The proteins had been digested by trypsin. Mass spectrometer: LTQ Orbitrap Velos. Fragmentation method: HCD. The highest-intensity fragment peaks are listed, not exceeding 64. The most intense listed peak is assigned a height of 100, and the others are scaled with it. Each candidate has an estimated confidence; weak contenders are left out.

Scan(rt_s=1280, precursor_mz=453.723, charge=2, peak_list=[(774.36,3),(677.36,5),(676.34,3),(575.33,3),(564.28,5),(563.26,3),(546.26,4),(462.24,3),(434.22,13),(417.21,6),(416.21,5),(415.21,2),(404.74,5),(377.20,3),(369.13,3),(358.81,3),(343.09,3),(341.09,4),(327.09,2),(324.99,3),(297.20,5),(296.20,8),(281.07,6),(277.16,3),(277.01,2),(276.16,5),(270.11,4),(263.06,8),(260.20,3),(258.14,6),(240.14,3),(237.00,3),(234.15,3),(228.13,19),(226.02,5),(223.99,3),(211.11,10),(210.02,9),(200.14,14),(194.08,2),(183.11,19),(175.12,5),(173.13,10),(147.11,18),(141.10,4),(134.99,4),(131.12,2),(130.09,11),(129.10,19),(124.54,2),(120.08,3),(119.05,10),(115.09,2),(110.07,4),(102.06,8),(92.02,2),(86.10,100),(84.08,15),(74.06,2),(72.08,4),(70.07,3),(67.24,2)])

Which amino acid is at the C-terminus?
K (lysine).

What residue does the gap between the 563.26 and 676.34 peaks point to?
The spacing comes out at 113.08. That corresponds to leucine or isoleucine (L/I), residue mass 113.08.

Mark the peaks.
74.06	a1
84.08	K-NH3 immonium
86.10	L/I immonium
102.06	E immonium
129.10	y1-H2O
130.09	y1-NH3
147.11	y1
258.14	y2-H2O
276.16	y2
377.20	y3
416.21	y4-H2O
434.22	y4
563.26	y5
676.34	y6

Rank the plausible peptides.
TEIEGTEK
Certainty: almost certain

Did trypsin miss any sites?
None.

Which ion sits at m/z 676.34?
Ion: y6. m/z: 676.34. Corresponds to the last 6 residues (IEGTEK), charge 1+.